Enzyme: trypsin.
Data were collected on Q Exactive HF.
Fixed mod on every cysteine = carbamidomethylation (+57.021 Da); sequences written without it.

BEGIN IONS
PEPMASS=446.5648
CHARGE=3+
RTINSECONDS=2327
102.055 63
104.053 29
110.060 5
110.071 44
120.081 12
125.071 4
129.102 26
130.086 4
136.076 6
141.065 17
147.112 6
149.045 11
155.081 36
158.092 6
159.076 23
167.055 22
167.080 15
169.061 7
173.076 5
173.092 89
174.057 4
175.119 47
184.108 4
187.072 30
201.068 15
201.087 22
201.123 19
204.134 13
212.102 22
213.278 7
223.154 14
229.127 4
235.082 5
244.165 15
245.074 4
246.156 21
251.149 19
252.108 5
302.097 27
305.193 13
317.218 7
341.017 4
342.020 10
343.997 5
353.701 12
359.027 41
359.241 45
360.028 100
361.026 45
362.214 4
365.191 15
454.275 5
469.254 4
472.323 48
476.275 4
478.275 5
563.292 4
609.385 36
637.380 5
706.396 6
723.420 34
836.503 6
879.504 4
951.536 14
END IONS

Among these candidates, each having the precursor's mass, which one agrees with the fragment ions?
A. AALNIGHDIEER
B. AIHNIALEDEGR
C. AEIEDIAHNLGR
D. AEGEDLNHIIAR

Best fit: D
b and y ions matched in the spectrum: 1 for A, 1 for B, 2 for C and 12 for D.

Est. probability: 0.99
Fragment assignments:
175.12  y1
246.16  y2
359.24  y3
472.32  y4
609.39  y5
305.19  y5(2+)
723.42  y6
362.21  y6(2+)
836.50  y7
951.54  y8
476.28  y8(2+)
201.09  b2
158.09  y1-NH3
229.13  y2-NH3
706.40  y6-NH3
353.70  y6-NH3(2+)
173.09  a2
302.10  GED internal
365.19  LNH internal
478.28  LNHI internal
102.06  imm. E
110.07  imm. H